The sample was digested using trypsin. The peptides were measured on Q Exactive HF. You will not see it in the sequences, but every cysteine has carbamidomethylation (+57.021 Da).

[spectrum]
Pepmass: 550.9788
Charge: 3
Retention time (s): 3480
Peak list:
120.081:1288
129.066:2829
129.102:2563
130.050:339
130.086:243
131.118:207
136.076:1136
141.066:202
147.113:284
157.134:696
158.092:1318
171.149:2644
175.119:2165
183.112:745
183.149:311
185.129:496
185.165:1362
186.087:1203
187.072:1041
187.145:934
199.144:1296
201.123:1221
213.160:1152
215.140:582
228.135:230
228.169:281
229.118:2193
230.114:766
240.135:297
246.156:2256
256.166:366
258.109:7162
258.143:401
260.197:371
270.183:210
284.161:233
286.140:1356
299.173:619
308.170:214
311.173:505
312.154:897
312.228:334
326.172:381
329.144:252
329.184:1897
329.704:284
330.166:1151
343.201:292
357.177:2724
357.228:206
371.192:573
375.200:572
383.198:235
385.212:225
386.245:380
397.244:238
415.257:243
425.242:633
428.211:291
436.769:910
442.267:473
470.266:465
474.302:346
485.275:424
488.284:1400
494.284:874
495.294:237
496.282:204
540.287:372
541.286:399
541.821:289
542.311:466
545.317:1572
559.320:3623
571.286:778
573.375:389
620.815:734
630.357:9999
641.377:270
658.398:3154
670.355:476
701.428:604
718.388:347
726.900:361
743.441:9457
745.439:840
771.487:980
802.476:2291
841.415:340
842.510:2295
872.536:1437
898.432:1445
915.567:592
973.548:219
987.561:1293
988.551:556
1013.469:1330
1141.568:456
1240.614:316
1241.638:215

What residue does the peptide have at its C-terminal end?
R, arginine.

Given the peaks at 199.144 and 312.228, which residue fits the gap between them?
They sit 113.084 apart, and that matches leucine or isoleucine (L/I) (residue mass 113.084).

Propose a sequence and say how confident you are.
VVIVVKDGPGFYTTR (near certain, 99%)

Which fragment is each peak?
120.081 [imm. F]; 136.076 [imm. Y]; 158.092 [y1-NH3]; 171.149 [a2]; 175.119 [y1]; 199.144 [b2]; 312.228 [b3]; 397.244 [b8-NH3++]; 540.287 [y4]; 571.286 [y10++]; 620.815 [y11++]; 670.355 [y12++]; 718.388 [y13-NH3++]; 726.900 [y13++]; 841.415 [y7]; 898.432 [y8]; 1013.469 [y9]; 1141.568 [y10]; 1240.614 [y11]

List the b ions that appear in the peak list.
b2 and b3.

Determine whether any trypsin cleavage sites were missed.
No cut occurred after K6, so the count is 1.